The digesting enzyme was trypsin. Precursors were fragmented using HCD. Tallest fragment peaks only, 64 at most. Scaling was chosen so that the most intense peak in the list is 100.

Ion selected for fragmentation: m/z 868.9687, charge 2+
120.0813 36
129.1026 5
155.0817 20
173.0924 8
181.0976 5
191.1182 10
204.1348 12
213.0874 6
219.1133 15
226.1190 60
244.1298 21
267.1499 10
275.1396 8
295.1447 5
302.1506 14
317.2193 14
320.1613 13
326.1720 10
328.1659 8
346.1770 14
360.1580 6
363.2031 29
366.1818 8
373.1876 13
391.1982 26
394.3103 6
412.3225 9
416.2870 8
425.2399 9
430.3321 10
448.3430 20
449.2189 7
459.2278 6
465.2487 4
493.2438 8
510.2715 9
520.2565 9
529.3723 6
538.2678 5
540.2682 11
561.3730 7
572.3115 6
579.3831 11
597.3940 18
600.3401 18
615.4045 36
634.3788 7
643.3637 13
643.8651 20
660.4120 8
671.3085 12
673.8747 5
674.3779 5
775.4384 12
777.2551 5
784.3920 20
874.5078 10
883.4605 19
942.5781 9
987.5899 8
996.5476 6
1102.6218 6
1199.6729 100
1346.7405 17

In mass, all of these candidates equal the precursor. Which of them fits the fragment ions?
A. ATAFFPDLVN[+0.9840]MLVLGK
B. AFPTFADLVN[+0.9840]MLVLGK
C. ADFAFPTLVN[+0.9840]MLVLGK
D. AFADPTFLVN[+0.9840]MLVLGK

Answer: A

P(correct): 99%
Identified fragments: 120.0813 = Imm-F | 129.1026 = y1-H2O | 155.0817 = b2-H2O | 173.0924 = b2 | 191.1182 = AF-CO internal | 204.1348 = y2 | 213.0874 = PD internal | 219.1133 = AF internal | 226.1190 = b3-H2O | 244.1298 = b3 | 267.1499 = FF-CO internal | 295.1447 = FF internal | 302.1506 = TAF-H2O internal | 317.2193 = y3 | 320.1613 = TAF internal | 326.1720 = PDL internal | 360.1580 = FPD internal | 363.2031 = a4 | 366.1818 = AFF internal | 373.1876 = b4-H2O | 391.1982 = b4 | 416.2870 = y4 | 425.2399 = PDLV internal | 459.2278 = LVN[+0.9840]M internal | 510.2715 = a5 | 520.2565 = b5-H2O | 529.3723 = y5 | 538.2678 = b5 | 540.2682 = PDLVN[+0.9840] internal | 600.3401 = y11^2 | 660.4120 = y6 | 671.3085 = PDLVN[+0.9840]M internal | 673.8747 = y12^2 | 674.3779 = y12^2 13C | 775.4384 = y7 | 874.5078 = y8 | 987.5899 = y9 | 1102.6218 = y10 | 1199.6729 = y11 | 1346.7405 = y12